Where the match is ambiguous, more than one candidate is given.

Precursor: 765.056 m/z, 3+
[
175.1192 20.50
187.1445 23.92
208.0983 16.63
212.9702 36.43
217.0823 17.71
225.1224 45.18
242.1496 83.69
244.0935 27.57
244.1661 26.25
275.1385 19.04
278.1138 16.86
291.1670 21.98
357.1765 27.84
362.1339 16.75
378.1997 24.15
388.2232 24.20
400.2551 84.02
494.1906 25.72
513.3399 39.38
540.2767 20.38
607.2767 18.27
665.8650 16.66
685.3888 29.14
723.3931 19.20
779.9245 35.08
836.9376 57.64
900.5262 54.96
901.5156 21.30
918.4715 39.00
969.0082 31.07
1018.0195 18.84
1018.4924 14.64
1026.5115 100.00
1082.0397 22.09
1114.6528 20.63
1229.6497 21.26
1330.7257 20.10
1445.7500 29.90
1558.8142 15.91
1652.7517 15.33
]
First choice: LQDTYNLDTDTISKGDLPGVK (prob. 0.99)
PTMs: none | Chemical formula: C99H161N25O37 | Theoretical neutral mass: 2292.1485 Da | Bonds covered: 12 of 20
Marked peaks:
[
175.1192 20.50 = none
187.1445 23.92 = none
208.0983 16.63 = none
212.9702 36.43 = none
217.0823 17.71 = int. DT
225.1224 45.18 = b_2-NH3
242.1496 83.69 = b_2
244.0935 27.57 = int. QD
244.1661 26.25 = none
275.1385 19.04 = none
278.1138 16.86 = int. YN
291.1670 21.98 = none
357.1765 27.84 = b_3
362.1339 16.75 = none
378.1997 24.15 = none
388.2232 24.20 = none
400.2551 84.02 = y_4
494.1906 25.72 = int. DTYN
513.3399 39.38 = y_5
540.2767 20.38 = none
607.2767 18.27 = none
665.8650 16.66 = y_13²⁺
685.3888 29.14 = y_7
723.3931 19.20 = none
779.9245 35.08 = y_15²⁺
836.9376 57.64 = y_16²⁺
900.5262 54.96 = y_9
901.5156 21.30 = none
918.4715 39.00 = y_17²⁺
969.0082 31.07 = y_18²⁺
1018.0195 18.84 = none
1018.4924 14.64 = none
1026.5115 100.00 = y_19²⁺
1082.0397 22.09 = y_20-NH3²⁺
1114.6528 20.63 = y_11
1229.6497 21.26 = none
1330.7257 20.10 = y_13
1445.7500 29.90 = y_14
1558.8142 15.91 = y_15
1652.7517 15.33 = none
]

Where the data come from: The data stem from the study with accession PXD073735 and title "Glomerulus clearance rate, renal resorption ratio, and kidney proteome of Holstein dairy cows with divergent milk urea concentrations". The sample was prepared from Bos taurus. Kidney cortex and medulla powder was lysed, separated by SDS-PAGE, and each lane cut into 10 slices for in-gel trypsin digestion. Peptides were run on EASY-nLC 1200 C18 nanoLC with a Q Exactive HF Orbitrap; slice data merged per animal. Conditions of this sample: strain: German Holstein; material: kidney cortex and medulla; medium: total mixed ration, 15% crude protein. The digestion used trypsin. Mass spectrometer: Q Exactive HF.